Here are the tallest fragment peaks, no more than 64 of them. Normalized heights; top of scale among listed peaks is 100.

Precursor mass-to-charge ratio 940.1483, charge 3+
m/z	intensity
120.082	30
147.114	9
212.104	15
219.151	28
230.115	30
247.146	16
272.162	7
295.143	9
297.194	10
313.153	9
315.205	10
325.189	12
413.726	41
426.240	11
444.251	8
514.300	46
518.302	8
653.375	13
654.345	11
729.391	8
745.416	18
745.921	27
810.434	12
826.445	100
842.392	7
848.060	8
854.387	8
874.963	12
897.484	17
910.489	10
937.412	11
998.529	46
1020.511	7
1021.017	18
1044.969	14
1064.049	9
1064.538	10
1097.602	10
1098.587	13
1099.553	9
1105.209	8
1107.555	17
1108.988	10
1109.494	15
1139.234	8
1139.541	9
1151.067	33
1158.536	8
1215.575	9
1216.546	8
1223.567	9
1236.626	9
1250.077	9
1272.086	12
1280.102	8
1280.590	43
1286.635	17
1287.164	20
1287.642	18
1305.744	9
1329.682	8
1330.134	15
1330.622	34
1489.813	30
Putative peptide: FVTGISSSYGASGDPSPLTALGVYRGMK (high, 90%)
Monoisotopic mass: 2817.4007 Da; Mass error: +7.9 ppm; Source protein: Leucine dehydrogenase (DEACI_2530, A0A8S0WGR4); Organism: Acididesulfobacillus acetoxydans
Matched peaks:
y23^2+: 1151.067
y14: 1489.813
immonium F: 120.082
a2: 219.151
y14^2+ iso1: 745.921
y14^2+: 745.416
y22^2+: 1107.555
y26^2+: 1286.635
b2: 247.146
y12^2+: 653.375
y17^2+: 874.963
y7: 810.434
y5: 654.345
y18^2+: 910.489
y1: 147.114
y12: 1305.744
y21^2+: 1064.049
b12-H2O: 1139.541
b5: 518.302
internal-TGI: 272.162
y20^2+: 1020.511
Probable co-eluting peptide: AGTLTQTLMGEAEHSADRLSMDENVVTAPSQPQAAK [z=4] - b3 230.115, b5 444.251, y5 514.300, y7 729.391, y8 826.445, y9 897.484, y10 998.529, y11 1097.602

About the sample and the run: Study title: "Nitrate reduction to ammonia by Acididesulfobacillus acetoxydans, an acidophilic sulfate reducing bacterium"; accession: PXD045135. The sample was sourced from Acididesulfobacillus acetoxydans. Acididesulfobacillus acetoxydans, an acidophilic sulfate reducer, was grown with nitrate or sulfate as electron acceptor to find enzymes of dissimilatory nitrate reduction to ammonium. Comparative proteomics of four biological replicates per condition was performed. Sample conditions: strain: DSM 29876; material: cells; medium: anoxic basal medium with glycerol and yeast extract; time: mid-exponential phase; treatment: nitrate as electron acceptor (20 mM nitrate). enzyme=trypsin. Peptides were fragmented with HCD and the spectra were recorded on Orbitrap Exploris 480.